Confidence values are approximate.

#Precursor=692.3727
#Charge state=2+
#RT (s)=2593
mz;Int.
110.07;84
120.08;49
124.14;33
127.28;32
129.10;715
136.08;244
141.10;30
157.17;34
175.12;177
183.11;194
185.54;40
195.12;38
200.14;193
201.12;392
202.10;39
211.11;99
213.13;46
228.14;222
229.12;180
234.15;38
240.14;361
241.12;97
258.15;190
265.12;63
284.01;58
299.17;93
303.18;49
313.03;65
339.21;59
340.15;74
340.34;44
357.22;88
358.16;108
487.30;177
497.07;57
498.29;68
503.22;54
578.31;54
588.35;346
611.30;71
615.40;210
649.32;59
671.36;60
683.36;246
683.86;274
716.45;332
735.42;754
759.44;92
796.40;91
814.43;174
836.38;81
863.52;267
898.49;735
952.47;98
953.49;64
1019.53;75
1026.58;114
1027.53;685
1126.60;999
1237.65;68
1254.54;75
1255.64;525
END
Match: KEVEYFTGALAR
Estimated confidence: high, 99%
Mods: none
Theoretical neutral mass: 1382.7194 Da
Intensity explained: 63%
Residues whose order the peaks leave open: G8-A11
Explained peaks:
ion	m/z
y1	175.12
y5	487.30
y6	588.35
y7	735.42
y8	898.49
y9	1027.53
y10	1126.60
y11	1255.64
b2	258.15
b3	357.22
b5	649.32
b6	796.40
b2-H2O	240.14
b2-NH3	241.12
b3-H2O	339.21
p-H2O++	683.36
p-NH3++	683.86
internal-EV-CO	201.12
internal-EV-H2O	211.11
internal-EV	229.12
internal-EVE-H2O	340.15
internal-EVE	358.16
F immonium	120.08
Y immonium	136.08

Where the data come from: Source species: Homo sapiens. The fragmentation method was HCD.